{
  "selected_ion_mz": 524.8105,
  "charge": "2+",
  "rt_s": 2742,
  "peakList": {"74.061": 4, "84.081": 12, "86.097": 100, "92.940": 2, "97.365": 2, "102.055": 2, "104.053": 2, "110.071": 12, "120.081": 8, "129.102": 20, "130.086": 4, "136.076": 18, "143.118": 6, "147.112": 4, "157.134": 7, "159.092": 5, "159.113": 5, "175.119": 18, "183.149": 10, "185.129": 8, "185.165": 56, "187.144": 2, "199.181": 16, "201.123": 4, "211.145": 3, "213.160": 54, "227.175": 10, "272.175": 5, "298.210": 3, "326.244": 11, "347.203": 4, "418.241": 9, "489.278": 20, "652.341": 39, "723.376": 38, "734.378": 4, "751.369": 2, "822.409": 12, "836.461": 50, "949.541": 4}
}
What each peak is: 74.061 (imm(T)) | 86.097 (imm(L/I)) | 136.076 (imm(Y)) | 157.134 (int LA-CO) | 175.119 (y1) | 185.129 (int LA) | 185.165 (a2) | 199.181 (int LL-CO) | 213.160 (b2) | 227.175 (int LL) | 298.210 (int LLA) | 326.244 (b3) | 347.203 (y3) | 418.241 (y4) | 489.278 (y5) | 652.341 (y6) | 723.376 (y7) | 836.461 (y8) | 949.541 (y9)
Match: VLLAYAATAR (prob. 0.99)
PTMs: none; Formula: C48H81N13O13; Monoisotopic mass: 1047.6077 Da; Precursor error: -1.2 ppm; Matched intensity: 79%; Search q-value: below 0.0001; From protein: Regulatory protein, IclR (Pden_3050, A1B6I7); Species: Paracoccus denitrificans; Stretches of unproven order: T8-A9

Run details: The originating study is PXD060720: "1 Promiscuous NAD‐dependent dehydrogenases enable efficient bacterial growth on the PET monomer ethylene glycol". Biological source: Paracoccus denitrificans SD1. Cleaved with trypsin. How were the spectra acquired? On Orbitrap Exploris 480, using HCD.